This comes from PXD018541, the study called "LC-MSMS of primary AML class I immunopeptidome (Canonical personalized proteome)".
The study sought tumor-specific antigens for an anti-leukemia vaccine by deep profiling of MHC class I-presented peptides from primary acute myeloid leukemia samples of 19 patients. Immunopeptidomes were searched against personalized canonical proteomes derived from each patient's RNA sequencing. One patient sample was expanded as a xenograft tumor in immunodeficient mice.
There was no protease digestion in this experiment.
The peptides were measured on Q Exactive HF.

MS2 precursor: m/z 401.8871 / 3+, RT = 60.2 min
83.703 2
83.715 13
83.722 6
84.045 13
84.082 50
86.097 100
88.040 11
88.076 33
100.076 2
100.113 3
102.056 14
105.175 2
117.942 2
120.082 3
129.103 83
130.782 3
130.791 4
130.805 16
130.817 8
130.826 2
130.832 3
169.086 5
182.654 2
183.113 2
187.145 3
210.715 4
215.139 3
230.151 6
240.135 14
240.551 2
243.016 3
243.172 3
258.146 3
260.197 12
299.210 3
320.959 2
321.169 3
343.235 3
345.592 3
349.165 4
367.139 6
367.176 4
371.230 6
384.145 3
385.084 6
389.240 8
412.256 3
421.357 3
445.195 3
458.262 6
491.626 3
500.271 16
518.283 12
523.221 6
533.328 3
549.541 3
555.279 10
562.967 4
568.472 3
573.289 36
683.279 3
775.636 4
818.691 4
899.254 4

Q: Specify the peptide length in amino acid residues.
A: Residues: 10.

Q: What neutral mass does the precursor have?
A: 1202.639 Da, obtained as 3 × (m/z − 1.00728).

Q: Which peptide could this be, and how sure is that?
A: {"KTIDDLEEKL": "secure"}

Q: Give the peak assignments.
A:
| m/z | ion |
|---|---|
| 86.097 | imm. L/I |
| 84.082 | imm. K-NH3 |
| 573.289 | b5 |
| 500.271 | y4-H2O |
| 102.056 | imm. E |
| 84.045 | imm. E-H2O |
| 260.197 | y2 |
| 518.283 | y4 |
| 88.040 | imm. D |
| 555.279 | b5-H2O |
| 389.240 | y3 |
| 458.262 | b4 |
| 230.151 | b2 |
| 371.230 | y3-H2O |
| 445.195 | int TIDD |
| 243.172 | y2-NH3 |
| 343.235 | b3 |

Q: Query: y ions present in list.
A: y2, y3 and y4.

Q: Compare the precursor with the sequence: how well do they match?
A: Referenced to the computed m/z of 401.8871, the error is 0.0 ppm.